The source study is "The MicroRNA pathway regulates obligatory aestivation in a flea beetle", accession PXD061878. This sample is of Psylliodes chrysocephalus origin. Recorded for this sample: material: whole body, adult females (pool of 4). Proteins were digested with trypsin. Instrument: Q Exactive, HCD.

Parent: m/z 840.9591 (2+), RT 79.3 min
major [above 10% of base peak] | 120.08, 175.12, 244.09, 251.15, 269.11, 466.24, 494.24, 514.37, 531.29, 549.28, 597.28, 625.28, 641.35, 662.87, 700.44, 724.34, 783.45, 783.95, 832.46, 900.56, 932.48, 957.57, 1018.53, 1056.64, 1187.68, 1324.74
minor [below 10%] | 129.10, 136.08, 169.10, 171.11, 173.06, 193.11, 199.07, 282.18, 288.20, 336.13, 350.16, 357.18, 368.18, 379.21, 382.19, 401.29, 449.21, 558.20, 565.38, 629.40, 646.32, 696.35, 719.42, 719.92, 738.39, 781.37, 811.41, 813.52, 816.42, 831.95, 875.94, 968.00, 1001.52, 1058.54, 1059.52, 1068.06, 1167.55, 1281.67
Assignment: DGALHMVGSLADILLR
Assignment confidence: near certain, 99%
Other possibilities: nothing close
Backbone bonds with an ion: 15 of 15; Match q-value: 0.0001; Protein match: Importin N-terminal domain-containing protein (PSYICH_LOCUS637, A0A9P0G7Q8); Location: 430-445; Organism: Psylliodes chrysocephalus
Peak labels:
173.06 b2
175.12 y1
244.09 b3
251.15 internal-LH
269.11 internal-HM
288.20 y2
357.18 b4
368.18 internal-HMV
379.21 internal-GALH
382.19 internal-LHM
401.29 y3
466.24 a5
494.24 b5
514.37 y4
597.28 a6
625.28 b6
629.40 y5
662.87 y12++
696.35 a7
700.44 y6
719.42 y13++
719.92 y13++ isotope
724.34 b7
781.37 b8
783.45 y15++
783.95 y15++ isotope
813.52 y7
831.95 precursor-H2O++
832.46 precursor-H2O++ isotope
900.56 y8
957.57 y9
1056.64 y10
1167.55 b12
1187.68 y11
1324.74 y12